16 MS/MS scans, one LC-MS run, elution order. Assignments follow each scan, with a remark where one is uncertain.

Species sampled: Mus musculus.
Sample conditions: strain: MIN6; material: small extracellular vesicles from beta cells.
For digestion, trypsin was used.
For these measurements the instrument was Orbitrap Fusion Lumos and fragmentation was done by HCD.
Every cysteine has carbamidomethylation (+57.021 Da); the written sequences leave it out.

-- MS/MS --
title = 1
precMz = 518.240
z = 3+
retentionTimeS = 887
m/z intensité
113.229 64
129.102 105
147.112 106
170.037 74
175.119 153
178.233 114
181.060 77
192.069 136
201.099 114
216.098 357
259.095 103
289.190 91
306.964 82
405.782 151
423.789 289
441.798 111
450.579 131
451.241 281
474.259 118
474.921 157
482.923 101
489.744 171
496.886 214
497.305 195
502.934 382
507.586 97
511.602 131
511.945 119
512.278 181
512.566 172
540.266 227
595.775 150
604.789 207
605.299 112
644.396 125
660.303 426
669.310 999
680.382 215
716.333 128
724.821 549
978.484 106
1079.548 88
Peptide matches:
#1 SQEETDSTKEEAAK (0.90)
Modified residues: none; Calculated monoisotopic mass: 1551.6900 Da; Source protein: Secretogranin-3 (Scg3, P47867); Protein's organism: Mus musculus; Stretches of unproven order: S1-Q2, D6-E11
Interpreted peaks: y1-18 (129.102); y1 (147.112); b2 (216.098); int EE (259.095); y3 (289.190); y9^2 (489.744); prec-17^3 (512.566); y10^2 (540.266); y11-18^2 (595.775); y11^2 (604.789); y12-18^2 (660.303); y12^2 (669.310); y13-17^2 (724.821); y9 (978.484)

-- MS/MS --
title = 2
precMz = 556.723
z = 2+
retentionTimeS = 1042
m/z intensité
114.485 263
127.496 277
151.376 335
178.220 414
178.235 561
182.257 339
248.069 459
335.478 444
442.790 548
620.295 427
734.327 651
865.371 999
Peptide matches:
#1 CSMNTEDGAK (0.90)
Modified residues: only the fixed ones; Calculated monoisotopic mass: 1111.4274 Da; Source protein: (E3-independent) E2 ubiquitin-conjugating enzyme UBE2O (Ube2o, Q6ZPJ3); Protein's organism: Mus musculus; Stretches of unproven order: C1-S2, T5-K10
Interpreted peaks: b2 (248.069); y6 (620.295); y7 (734.327); y8 (865.371)

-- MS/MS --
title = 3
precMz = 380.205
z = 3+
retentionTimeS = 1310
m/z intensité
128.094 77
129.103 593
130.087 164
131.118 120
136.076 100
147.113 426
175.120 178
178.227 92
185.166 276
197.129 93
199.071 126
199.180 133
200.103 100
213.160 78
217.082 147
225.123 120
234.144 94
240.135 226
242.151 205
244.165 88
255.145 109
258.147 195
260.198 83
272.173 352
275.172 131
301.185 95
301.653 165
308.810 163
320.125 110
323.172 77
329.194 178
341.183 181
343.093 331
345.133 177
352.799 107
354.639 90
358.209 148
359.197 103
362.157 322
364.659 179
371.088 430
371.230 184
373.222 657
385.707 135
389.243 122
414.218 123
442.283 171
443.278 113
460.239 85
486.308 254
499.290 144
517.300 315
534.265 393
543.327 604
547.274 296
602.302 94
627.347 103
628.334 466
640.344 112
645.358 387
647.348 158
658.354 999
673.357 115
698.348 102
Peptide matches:
#1 QAAQELSVHR (0.35)
Interpreted peaks: y1 (175.120); b2 (200.103)

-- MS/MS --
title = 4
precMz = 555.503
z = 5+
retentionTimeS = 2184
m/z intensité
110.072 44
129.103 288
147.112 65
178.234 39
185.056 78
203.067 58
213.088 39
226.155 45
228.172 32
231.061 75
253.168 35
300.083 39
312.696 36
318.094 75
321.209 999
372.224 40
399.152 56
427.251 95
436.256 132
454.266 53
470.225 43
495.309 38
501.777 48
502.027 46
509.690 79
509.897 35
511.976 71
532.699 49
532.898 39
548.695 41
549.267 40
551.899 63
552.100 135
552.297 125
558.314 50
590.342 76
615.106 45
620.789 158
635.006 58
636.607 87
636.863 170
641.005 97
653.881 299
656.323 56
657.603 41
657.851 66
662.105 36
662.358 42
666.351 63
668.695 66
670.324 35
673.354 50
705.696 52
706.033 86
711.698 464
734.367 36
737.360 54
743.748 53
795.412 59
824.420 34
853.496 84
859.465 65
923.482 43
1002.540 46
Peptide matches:
#1 DDSVKPKPEEDVKPVKEPDIRPQK (0.99)
Modified residues: none; Calculated monoisotopic mass: 2772.4658 Da; Source protein: BRO1 domain-containing protein BROX (Brox, Q8K2Q7); Protein's organism: Mus musculus; Stretches of unproven order: V4-K5, P6-K7, P8-D11, P14-E17, I20-R21, P22-Q23
Interpreted peaks: y1-18 (129.103); y1 (147.112); a2 (203.067); int PD (213.088); int KP (226.155); int VK (228.172); b2 (231.061); b3-18 (300.083); y5-17^2 (312.696); b3 (318.094); y5^2 (321.209); y3 (372.224); b4-18 (399.152); y7^2 (427.251); y11^3 (436.256); int PVKE (454.266); int KEPD (470.225); y13^3 (511.976); prec-18^5 (551.899); prec-17^5 (552.100); prec-17^5 iso1 (552.297); b11^2 (620.789); b17^3 (641.005); y11^2 (653.881); int PVKEPD (666.351); y17^3 (668.695); b12^2 (670.324); b18^3 (673.354); b19^3 (711.698); b13^2 (734.367); y19^3 (743.748); y7 (853.496); y17^2 (1002.540)

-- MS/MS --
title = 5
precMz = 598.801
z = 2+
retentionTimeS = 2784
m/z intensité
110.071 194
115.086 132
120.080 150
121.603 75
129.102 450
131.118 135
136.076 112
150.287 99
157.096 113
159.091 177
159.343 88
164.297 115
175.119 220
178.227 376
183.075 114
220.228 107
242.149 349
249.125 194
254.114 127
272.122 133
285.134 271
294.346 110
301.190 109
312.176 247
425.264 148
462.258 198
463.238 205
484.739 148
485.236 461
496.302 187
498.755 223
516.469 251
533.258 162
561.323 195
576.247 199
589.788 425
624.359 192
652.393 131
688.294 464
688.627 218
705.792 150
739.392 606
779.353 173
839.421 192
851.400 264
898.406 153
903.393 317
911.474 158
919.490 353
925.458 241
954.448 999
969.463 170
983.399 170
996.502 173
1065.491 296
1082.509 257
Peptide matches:
#1 EAAWDQALHR (0.90)
Modified residues: none; Calculated monoisotopic mass: 1195.5734 Da; Source protein: von Willebrand factor A domain-containing protein 5B2 (Vwa5b2, Q3UR50); Protein's organism: Mus musculus; Stretches of unproven order: E1-A2
Interpreted peaks: imm. H (110.071); imm. W (159.091); y1 (175.119); b2-18 (183.075); b3-18 (254.114); b3 (272.122); y2 (312.176); y3 (425.264); y7^2 (463.238); y4 (496.302); y8^2 (498.755); prec-18^2 (589.788); y5 (624.359); y6 (739.392); y7 (925.458); y8 (996.502)

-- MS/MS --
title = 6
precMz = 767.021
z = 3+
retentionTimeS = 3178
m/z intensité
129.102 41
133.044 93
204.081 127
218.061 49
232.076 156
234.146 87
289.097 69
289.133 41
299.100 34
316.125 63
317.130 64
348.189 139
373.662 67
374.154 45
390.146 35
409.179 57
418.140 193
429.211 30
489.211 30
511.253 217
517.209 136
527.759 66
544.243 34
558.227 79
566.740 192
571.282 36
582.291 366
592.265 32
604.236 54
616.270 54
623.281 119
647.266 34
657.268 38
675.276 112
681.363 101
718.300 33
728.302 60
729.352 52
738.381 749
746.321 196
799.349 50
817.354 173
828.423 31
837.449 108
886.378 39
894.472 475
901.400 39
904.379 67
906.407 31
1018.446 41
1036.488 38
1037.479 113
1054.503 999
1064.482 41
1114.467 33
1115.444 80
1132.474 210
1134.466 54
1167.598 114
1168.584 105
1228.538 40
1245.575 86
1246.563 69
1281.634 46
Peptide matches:
#1 CAGEVSAAASNNICGVGVAYNSK (0.99)
Modified residues: only the fixed ones; Calculated monoisotopic mass: 2298.0369 Da; Source protein: Neuroendocrine convertase 2 (Pcsk2, P21661); Protein's organism: Mus musculus; Stretches of unproven order: C1-A2, S6-A7, S22-K23
Interpreted peaks: y1-18 (129.102); a1 (133.044); a2 (204.081); int CG (218.061); b2 (232.076); y2 (234.146); b3 (289.097); int SNN (316.125); int CGV (317.130); y3 (348.189); a4 (390.146); b4 (418.140); int SNNI (429.211); a5 (489.211); y4 (511.253); b5 (517.209); y10^2 (527.759); y5 (582.291); b7-18 (657.268); b7 (675.276); y6 (681.363); b8-18 (728.302); y7 (738.381); b8 (746.321); b9-18 (799.349); b9 (817.354); y8 (837.449); b10-18 (886.378); y9 (894.472); b10 (904.379); y10-18 (1036.488); y10-17 (1037.479); y10 (1054.503); b12-18 (1114.467); b12-17 (1115.444); b12 (1132.474); y11 (1167.598); b13-17 (1228.538); y12 (1281.634)

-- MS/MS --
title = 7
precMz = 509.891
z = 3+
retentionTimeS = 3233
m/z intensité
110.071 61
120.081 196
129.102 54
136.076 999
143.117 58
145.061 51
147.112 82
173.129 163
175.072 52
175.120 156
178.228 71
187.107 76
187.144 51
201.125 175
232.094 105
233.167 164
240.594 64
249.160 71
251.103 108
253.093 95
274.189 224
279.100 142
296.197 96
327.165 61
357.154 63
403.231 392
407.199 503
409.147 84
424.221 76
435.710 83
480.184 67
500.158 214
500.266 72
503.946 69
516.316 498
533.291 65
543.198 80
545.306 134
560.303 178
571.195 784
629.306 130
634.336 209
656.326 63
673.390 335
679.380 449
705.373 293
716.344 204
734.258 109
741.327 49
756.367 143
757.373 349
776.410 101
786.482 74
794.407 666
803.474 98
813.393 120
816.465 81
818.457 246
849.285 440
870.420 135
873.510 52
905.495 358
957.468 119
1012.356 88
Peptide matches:
#1 HDSCAYDYLEVR (0.99)
Modified residues: only the fixed ones; Calculated monoisotopic mass: 1526.6460 Da; Source protein: Bone morphogenetic protein 1 (Bmp1, P98063); Protein's organism: Mus musculus; Stretches of unproven order: H1-D2, S3-C4
Interpreted peaks: imm. H (110.071); imm. Y (136.076); y1 (175.120); int YD-28 (251.103); b2 (253.093); y2 (274.189); int YD (279.100); y3 (403.231); b4 (500.158); y4 (516.316); a5 (543.198); b5 (571.195); y5 (679.380); b6 (734.258); y6 (794.407); b7 (849.285); y7 (957.468); b8 (1012.356)

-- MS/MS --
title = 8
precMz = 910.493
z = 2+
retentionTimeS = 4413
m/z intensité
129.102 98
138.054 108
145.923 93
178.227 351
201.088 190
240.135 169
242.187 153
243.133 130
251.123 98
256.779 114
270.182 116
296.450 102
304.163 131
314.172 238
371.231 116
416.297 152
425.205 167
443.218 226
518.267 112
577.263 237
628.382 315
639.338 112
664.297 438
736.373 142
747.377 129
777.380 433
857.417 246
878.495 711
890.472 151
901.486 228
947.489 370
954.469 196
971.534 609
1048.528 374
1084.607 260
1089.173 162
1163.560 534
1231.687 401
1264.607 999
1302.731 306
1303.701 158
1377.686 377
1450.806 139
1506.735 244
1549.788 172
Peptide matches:
#1 ASVIM(+15.99)AFIGQSAPDIRK (0.90)
Modified residues: oxidation on M5; Calculated monoisotopic mass: 1818.9662 Da; Source protein: LOC72520 protein (LOC72520, Q811J2); Protein's organism: Mus musculus; Stretches of unproven order: A1-I4, G9-A12, P13-D14, I15-K17
Interpreted peaks: y1-18 (129.102); b3-18 (240.135); b4 (371.231); y3 (416.297); b5 (518.267); y5 (628.382); b7 (736.373); prec-64^2 (878.495); prec-18^2 (901.486); y9 (971.534); y10 (1084.607); y11 (1231.687); y12 (1302.731)
Looks chimeric with: EALELTDTGLLSGSEER, charge 2, m/z 910.45; its peaks: b2 (201.088); y2 (304.163); b3 (314.172); b4 (443.218); y5 (577.263); y6 (664.297); y7 (777.380); y9 (947.489); y10 (1048.528); y11 (1163.560); y12 (1264.607); y13 (1377.686); y14 (1506.735)

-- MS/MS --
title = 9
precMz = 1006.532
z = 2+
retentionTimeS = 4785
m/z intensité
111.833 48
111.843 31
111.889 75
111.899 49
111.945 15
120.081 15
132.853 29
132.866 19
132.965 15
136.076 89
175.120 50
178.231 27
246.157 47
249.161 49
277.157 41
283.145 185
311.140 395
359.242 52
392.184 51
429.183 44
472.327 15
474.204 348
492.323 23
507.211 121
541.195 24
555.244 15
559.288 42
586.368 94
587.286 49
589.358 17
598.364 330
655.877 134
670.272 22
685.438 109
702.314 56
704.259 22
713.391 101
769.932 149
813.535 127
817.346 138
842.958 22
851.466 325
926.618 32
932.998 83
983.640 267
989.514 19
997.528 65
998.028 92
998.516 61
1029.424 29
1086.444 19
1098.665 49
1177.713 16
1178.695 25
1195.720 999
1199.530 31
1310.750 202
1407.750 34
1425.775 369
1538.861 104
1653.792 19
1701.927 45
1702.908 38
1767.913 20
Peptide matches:
#1 FYYIDDPDGLKVNIIAR (0.99)
Modified residues: none; Calculated monoisotopic mass: 2011.0415 Da; Source protein: Complement C3 (C3, Q2UVX4); Protein's organism: Bos taurus; Stretches of unproven order: none
Interpreted peaks: imm. F (120.081); imm. Y (136.076); y1 (175.120); y2 (246.157); int YI-28 (249.161); int YI (277.157); a2 (283.145); b2 (311.140); y3 (359.242); int YID (392.184); y4 (472.327); b3 (474.204); y9^2 (492.323); int YIDD (507.211); int YYID (555.244); y5 (586.368); b4 (587.286); y11-18^2 (589.358); y11^2 (598.364); y12^2 (655.877); y6 (685.438); b5 (702.314); y13^2 (713.391); y14^2 (769.932); y7 (813.535); b6 (817.346); y15-17^2 (842.958); y15^2 (851.466); y8 (926.618); y16^2 (932.998); y9 (983.640); prec-18^2 (997.528); prec-18^2 iso1 (998.028); b8 (1029.424); b9 (1086.444); y10 (1098.665); y11-18 (1177.713); y11-17 (1178.695); y11 (1195.720); b10 (1199.530); y12 (1310.750); y13 (1425.775); y14 (1538.861); y15 (1701.927)

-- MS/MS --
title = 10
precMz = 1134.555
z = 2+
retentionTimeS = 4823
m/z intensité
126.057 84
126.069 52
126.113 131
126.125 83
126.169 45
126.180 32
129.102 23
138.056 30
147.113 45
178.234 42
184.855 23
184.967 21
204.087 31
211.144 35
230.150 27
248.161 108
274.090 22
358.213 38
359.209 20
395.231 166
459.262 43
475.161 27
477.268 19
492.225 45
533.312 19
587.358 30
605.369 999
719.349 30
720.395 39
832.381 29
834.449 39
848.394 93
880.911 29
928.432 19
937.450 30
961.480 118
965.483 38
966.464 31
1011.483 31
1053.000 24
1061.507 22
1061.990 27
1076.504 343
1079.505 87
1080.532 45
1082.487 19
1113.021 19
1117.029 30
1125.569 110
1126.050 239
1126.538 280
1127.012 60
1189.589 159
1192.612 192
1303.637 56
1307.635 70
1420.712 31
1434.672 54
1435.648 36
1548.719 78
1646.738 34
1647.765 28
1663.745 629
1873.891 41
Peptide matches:
#1 GYRDINEIDINMNDPLFTK (0.99)
Modified residues: none; Calculated monoisotopic mass: 2267.0892 Da; Source protein: Neuroendocrine convertase 2 (Pcsk2, P21661); Protein's organism: Mus musculus; Stretches of unproven order: G1-D4, I5-N6
Interpreted peaks: y1-18 (129.102); y1 (147.113); int PL (211.144); y2-18 (230.150); y2 (248.161); int PLF (358.213); y3 (395.231); int PLFT (459.262); int NMND (475.161); b4 (492.225); y5-18 (587.358); y5 (605.369); b6 (719.349); y6 (720.395); b14^2 (832.381); y7 (834.449); b7 (848.394); b15^2 (880.911); b16-18^2 (928.432); b16^2 (937.450); b8 (961.480); y8 (965.483); b18-17^2 (1053.000); b18^2 (1061.507); b9 (1076.504); prec-18^2 (1125.569); prec-17^2 (1126.050); b10 (1189.589); y10 (1192.612); b11 (1303.637); y11 (1307.635); y12 (1420.712); b12 (1434.672); b13 (1548.719); b14-17 (1646.738); b14 (1663.745); b16 (1873.891)

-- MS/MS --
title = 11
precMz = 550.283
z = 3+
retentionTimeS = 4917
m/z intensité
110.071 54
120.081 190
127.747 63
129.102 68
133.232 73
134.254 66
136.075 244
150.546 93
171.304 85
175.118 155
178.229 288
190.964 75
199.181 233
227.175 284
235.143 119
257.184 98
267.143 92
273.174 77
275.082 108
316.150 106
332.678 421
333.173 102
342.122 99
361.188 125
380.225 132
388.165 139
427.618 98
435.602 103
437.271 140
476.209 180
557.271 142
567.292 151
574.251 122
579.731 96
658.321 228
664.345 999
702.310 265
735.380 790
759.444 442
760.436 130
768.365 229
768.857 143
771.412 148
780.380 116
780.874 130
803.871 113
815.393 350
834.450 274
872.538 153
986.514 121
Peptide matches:
#1 NCIWQLVAPTQYR (0.99)
Modified residues: only the fixed ones; Calculated monoisotopic mass: 1647.8191 Da; Source protein: Bone morphogenetic protein 1 (Bmp1, P98063); Protein's organism: Mus musculus; Stretches of unproven order: N1-C2, T10-Y12
Interpreted peaks: imm. Y (136.075); y1 (175.118); b2 (275.082); y5^2 (332.678); b3 (388.165); y4 (567.292); b4 (574.251); y5 (664.345); b5 (702.310); y6 (735.380); b6 (815.393); y7 (834.450)

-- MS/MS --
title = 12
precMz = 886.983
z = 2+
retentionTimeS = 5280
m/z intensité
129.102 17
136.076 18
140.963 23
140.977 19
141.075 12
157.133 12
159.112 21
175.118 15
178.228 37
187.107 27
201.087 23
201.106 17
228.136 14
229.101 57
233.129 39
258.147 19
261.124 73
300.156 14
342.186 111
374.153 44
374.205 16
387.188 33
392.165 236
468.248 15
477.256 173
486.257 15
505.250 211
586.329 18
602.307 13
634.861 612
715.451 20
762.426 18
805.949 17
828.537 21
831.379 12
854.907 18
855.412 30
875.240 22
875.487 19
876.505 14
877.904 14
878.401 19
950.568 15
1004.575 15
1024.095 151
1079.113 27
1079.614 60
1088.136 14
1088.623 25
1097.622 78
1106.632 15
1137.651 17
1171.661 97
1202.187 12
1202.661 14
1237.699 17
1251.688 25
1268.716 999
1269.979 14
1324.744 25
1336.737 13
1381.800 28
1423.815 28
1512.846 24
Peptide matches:
#1 YPMIPPAQLFQLQAR (0.90)
Modified residues: none; Calculated monoisotopic mass: 1771.9443 Da; Source protein: BTB/POZ domain-containing protein 17 (Btbd17, Q9DB72); Protein's organism: Mus musculus; Stretches of unproven order: Y1-P2, P6-L9, F10-A14
Interpreted peaks: imm. Y (136.076); y1 (175.118); int PM-28 (201.106); int PM (229.101); a2 (233.129); b2 (261.124); int PMI (342.186); b3-18 (374.153); b3 (392.165); a4 (477.256); b4 (505.250); y10^2 (586.329); b5 (602.307); y11^2 (634.861); y6 (762.426); y10 (1171.661); y11-17 (1251.688); y11 (1268.716); y12 (1381.800); y13 (1512.846)

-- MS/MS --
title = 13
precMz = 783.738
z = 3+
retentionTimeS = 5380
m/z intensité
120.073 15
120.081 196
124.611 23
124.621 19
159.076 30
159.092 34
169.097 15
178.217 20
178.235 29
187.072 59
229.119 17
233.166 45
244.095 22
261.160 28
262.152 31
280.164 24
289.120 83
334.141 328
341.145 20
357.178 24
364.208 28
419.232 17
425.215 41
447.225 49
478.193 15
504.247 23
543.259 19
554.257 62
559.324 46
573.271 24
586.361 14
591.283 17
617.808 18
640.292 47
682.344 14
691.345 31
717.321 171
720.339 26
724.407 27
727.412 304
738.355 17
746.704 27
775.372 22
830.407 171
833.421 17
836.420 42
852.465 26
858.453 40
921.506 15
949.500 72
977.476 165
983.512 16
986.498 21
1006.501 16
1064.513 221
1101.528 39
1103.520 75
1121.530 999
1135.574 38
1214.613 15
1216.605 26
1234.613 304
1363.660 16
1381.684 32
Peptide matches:
#1 IADPDQPVLWLDQMPAPSLSR (0.99)
Modified residues: none; Calculated monoisotopic mass: 2348.1835 Da; Source protein: Tetratricopeptide repeat domain 13 (Ttc13, A0A1L1SSC7); Protein's organism: Mus musculus; Stretches of unproven order: I1-Q6, P7-V8, P15-A16, P17-L19, S20-R21
Interpreted peaks: imm. W (159.092); y2 (262.152); y5^2 (280.164); y7^2 (364.208); y5 (559.324); b6 (640.292); y7 (727.412); b8 (836.420); y8 (858.453); a9 (921.506); b9 (949.500); y9 (986.498); y10 (1101.528); b10 (1135.574); y11 (1214.613)
Looks chimeric with: DAFLGSFLYEYSR, charge 2, m/z 784.38; its peaks: b2 (187.072); b3 (334.141); y3 (425.215); b4 (447.225); b5 (504.247); y4 (554.257); y5 (717.321); y6 (830.407); y7 (977.476); y9 (1121.530); y10 (1234.613); y11 (1381.684)

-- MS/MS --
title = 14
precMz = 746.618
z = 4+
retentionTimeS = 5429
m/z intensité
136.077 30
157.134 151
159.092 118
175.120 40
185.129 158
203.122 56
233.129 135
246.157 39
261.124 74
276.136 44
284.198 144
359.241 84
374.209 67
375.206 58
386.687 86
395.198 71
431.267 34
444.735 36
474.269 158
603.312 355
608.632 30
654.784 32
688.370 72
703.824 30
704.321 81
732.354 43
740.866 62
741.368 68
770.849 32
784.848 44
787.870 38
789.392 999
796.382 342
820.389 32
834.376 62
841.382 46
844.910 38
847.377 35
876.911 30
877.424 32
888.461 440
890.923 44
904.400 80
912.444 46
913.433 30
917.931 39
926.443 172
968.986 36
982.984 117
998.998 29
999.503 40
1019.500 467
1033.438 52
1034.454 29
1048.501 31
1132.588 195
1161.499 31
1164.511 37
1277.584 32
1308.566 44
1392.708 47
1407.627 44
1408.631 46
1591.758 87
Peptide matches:
#1 AIVFQEGPGSHPDQQPYIMVWEDLAR (0.99)
Modified residues: none; Calculated monoisotopic mass: 2982.4334 Da; Source protein: LOC72520 protein (LOC72520, Q811J2); Protein's organism: Mus musculus; Stretches of unproven order: A1-I2, Q5-E6, G7-Q14
Interpreted peaks: imm. Y (136.077); a2 (157.134); imm. W (159.092); y1 (175.120); b2 (185.129); int PY-28 (233.129); y2 (246.157); int PY (261.124); int FQ (276.136); b3 (284.198); y3 (359.241); int PYI (374.209); int VFQ (375.206); y6-17^2 (386.687); y6^2 (395.198); b4 (431.267); y7^2 (444.735); y4 (474.269); y5 (603.312); b6 (688.370); b14^2 (732.354); b15-17^2 (787.870); y6 (789.392); b15^2 (796.382); b16^2 (844.910); y7 (888.461); b17-17^2 (917.931); b17^2 (926.443); b18^2 (982.984); y8 (1019.500); b19^2 (1048.501); y9 (1132.588); y11 (1392.708); b15 (1591.758)

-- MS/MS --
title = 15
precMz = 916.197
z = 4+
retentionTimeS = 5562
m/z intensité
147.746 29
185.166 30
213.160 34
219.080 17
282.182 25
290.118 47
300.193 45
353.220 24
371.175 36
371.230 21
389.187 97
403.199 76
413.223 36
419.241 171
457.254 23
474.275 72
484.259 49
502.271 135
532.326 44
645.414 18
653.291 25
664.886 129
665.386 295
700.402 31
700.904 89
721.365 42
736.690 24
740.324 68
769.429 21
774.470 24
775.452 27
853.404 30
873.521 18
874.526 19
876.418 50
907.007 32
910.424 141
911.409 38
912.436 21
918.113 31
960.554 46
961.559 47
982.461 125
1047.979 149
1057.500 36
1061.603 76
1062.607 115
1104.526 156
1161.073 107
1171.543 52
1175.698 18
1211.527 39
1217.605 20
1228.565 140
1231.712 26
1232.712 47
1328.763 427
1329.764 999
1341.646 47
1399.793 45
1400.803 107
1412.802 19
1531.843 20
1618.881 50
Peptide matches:
#1 HQDVLQPVAGPGHWNDPDMLLIGNFGLSFDESR (0.90)
Modified residues: none; Calculated monoisotopic mass: 3660.7420 Da; Source protein: Alpha-N-acetylgalactosaminidase (Naga, Q9QWR8); Protein's organism: Mus musculus; Stretches of unproven order: H1-Q6, P7-D16, P17-D18, F29-R33
Interpreted peaks: y5 (653.291); b6 (721.365); b20^3 (736.690); y6 (740.324); y7 (853.404); b16^2 (876.418); y8 (910.424); b25^3 (918.113); b18^2 (982.461); b19^2 (1047.979); y9 (1057.500); b20^2 (1104.526); b21^2 (1161.073); y10 (1171.543); y11-17 (1211.527); b22^2 (1217.605); y11 (1228.565); y12 (1341.646)

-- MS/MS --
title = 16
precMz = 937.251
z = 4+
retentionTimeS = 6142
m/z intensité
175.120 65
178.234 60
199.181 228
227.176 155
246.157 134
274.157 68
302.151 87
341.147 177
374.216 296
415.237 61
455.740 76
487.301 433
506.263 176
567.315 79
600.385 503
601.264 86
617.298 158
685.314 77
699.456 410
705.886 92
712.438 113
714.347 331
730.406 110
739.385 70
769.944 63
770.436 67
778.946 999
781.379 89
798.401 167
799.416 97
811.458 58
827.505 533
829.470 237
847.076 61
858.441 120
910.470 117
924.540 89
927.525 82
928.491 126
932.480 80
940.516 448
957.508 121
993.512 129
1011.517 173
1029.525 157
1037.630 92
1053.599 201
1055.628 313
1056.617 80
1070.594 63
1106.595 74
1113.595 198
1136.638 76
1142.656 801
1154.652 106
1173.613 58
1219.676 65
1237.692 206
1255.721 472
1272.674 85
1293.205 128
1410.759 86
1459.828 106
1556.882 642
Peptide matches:
#1 ANQEELLPEGSITLIILLTDGDPTVGETNPLNIQK (0.60)
Interpreted peaks: b6 (685.314); y13^2 (705.886); y6 (712.438); b7-17 (781.379); b7 (798.401); y8 (927.525); y10 (1113.595); y13 (1410.759)